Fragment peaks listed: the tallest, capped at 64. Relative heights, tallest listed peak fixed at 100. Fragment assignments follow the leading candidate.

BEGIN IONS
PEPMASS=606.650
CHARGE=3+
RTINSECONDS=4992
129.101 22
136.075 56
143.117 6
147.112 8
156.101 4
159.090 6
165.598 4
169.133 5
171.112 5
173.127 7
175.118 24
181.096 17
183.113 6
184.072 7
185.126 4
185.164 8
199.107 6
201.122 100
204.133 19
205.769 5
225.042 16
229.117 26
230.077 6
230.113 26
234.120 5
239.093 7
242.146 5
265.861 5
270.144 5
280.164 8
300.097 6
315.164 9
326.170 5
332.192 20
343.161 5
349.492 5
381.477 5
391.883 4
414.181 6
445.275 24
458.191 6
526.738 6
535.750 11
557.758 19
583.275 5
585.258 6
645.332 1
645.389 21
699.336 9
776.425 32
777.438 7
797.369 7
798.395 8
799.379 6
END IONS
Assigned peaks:
mz,ion
147.112,y1
204.133,y2
332.192,y3
445.275,y4
645.389,y6
776.425,y7
229.117,b2
343.161,b3
458.191,b4
129.101,y1-18
201.122,a2
315.164,a3
171.112,internal PT-28
181.096,internal PT-18
199.107,internal PT
230.077,internal ND
242.146,internal IQ
Top hit: DINDPTVSTVMSLIQGK
Reliability: secure
PTMs: none
Elemental formula: C77H132N20O28S
Calculated monoisotopic mass: 1816.9241 Da
Share of listed intensity explained: 50%
Backbone bonds with an ion: 9 of 16
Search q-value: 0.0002
Protein: MPN domain-containing protein (PTTT1_LOCUS802, A0A8J9WYC5)

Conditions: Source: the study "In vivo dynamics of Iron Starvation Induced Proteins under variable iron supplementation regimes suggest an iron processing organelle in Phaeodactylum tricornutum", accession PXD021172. The sample originates from Phaeodactylum tricornutum. Sample conditions: material: cells. The sample was digested using trypsin. MS/MS acquired on Q Exactive Plus.